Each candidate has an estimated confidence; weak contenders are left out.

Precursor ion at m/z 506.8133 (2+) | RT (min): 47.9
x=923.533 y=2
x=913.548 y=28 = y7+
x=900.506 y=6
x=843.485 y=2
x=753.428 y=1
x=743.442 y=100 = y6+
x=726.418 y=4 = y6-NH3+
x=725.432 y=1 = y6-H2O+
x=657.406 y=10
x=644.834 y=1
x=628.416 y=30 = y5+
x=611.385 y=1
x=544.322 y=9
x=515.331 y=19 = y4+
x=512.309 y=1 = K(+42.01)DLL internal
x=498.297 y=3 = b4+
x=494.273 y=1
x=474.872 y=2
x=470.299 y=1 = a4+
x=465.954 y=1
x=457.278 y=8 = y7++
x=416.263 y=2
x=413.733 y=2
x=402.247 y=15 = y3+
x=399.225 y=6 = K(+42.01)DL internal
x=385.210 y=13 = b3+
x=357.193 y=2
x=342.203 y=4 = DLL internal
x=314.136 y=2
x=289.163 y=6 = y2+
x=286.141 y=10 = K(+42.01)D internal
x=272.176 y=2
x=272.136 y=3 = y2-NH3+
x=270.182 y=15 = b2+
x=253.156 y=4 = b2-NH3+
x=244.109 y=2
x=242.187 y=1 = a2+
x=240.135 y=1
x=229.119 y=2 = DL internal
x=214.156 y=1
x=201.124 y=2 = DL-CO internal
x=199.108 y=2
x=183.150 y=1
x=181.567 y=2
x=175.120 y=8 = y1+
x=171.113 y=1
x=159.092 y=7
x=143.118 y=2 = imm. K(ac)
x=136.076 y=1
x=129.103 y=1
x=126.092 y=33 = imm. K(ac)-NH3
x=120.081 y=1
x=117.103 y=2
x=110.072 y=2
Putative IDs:
#1 VK(+42.01)DLLLNR (firm)
Precursor error: +4.3 ppm
Backbone bonds with an ion: 7 of 7
Measured neutral mass: 1011.612 Da

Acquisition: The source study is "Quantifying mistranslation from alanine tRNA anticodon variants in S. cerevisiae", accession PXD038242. Derived from Saccharomyces cerevisiae. Bead-beating lysis, reduction/alkylation, LysC digestion (or Sulfo-NHS acetylation plus trypsin for Lys variants), C18 stage-tip desalting; C18 nanoLC 95-min gradient, Orbitrap Eclipse data-dependent HCD MS/MS. Experimental condition: material: cells; medium: medium lacking leucine and uracil. The protease used was trypsin. Fragmentation was carried out by HCD, with Orbitrap Eclipse as the instrument.